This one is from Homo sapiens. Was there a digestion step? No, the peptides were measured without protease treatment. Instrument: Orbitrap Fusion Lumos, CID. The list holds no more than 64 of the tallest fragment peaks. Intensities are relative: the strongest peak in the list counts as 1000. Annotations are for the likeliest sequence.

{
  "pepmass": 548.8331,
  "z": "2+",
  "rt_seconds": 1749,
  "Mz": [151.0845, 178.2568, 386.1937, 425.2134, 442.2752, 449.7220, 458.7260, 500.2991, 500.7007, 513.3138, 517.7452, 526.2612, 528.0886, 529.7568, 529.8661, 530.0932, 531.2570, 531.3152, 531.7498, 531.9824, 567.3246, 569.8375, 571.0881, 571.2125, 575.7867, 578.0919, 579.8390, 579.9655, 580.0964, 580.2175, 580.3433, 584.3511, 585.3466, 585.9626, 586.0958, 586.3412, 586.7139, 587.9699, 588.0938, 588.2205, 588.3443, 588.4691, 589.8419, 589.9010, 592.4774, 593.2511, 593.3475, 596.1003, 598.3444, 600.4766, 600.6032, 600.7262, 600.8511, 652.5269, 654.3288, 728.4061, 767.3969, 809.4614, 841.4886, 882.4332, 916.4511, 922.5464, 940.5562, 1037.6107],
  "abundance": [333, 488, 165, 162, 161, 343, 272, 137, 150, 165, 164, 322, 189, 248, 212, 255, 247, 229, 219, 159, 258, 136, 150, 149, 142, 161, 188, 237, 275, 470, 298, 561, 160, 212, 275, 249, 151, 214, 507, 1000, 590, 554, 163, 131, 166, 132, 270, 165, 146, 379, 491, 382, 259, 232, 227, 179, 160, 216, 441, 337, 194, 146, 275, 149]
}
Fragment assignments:
y_4: 513.3138
b_5-NH3: 567.3246
b_5: 584.3511
y_6: 728.4061
b_7: 809.4614
y_7: 841.4886
b_8: 922.5464
y_8: 940.5562
Candidate: RVLSQPQLR - probable
Molecular formula: C47H85N17O13; Calculated monoisotopic mass: 1095.6513 Da; Error: +0.3 ppm; Cleavages seen: 6 of 8; Protein match: Vacuolar protein sorting-associated protein 52 homolog (VPS52, Q8N1B4); Protein's organism: Homo sapiens